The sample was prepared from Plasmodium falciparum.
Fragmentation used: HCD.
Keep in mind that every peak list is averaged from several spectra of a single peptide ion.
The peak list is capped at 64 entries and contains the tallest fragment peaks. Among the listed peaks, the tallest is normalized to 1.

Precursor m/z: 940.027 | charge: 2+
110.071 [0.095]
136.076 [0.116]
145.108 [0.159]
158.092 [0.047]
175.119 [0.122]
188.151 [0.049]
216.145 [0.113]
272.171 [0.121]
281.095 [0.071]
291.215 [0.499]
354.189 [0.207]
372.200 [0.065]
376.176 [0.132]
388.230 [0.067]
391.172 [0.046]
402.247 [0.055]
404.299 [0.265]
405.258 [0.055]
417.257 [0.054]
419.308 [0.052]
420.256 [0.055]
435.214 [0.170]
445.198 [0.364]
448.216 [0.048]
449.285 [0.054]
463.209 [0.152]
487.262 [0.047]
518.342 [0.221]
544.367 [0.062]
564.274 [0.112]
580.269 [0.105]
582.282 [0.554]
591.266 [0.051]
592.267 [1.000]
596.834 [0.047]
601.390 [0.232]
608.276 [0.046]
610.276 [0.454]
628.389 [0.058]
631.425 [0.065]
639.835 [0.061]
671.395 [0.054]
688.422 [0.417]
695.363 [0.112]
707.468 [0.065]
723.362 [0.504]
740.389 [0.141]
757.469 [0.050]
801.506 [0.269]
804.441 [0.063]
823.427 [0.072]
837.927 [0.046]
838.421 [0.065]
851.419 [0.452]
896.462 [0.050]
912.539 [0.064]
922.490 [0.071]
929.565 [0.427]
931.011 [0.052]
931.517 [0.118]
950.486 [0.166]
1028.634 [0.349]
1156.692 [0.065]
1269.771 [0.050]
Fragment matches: 175.119 y(1) | 272.171 y(2) | 544.367 y(3) | 601.390 y(4) | 688.422 y(5) | 801.506 y(6) | 929.565 y(7) | 1028.634 y(8) | 1156.692 y(9) | 1269.771 y(10) | 216.145 b(1) | 376.176 b(2) | 463.209 b(3) | 610.276 b(4) | 723.362 b(5) | 851.419 b(6) | 950.486 b(7) | 804.441 b(12)^2+ | 158.092 y(1)-NH3 | 671.395 y(5)-NH3 | 912.539 y(7)-NH3 | 445.198 b(3)-H2O | 592.267 b(4)-H2O | 188.151 a(1) | 435.214 a(3) | 582.282 a(4) | 695.363 a(5) | 823.427 a(6) | 922.490 a(7) | 931.517 prec-NH3^2+ | 417.257 SGK[iTRAQ4plex] internal | 145.108 whole tag
Best hit: [iTRAQ4plex]-AC[Carbamidomethyl]SFLQVQLSGK[iTRAQ4plex]PR [0.99]
Bonds covered: 13 of 13 | Order not fixed by the main ion series: none